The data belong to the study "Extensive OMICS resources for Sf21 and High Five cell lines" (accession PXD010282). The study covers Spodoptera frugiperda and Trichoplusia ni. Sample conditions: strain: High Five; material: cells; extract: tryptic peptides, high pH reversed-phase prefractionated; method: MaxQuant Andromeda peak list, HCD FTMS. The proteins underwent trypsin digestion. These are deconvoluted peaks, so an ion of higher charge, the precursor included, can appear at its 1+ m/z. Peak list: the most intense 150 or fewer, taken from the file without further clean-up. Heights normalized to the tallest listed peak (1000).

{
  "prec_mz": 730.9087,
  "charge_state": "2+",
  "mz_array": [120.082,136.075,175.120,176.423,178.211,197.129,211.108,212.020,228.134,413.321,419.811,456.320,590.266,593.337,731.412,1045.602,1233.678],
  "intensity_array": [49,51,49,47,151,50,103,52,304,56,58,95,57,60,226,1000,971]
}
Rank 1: VQSTPLLEYLAAR, 90%
Modified residues: none; Elemental formula: C66H109N17O20; Mass error: -0.4 ppm; Explained intensity: 75%
Assignments:
ion	m/z
imm Y	136.075
y1	175.120
b2-NH3	211.108
b2	228.134
y5	593.337
y9	1045.602
y11	1233.678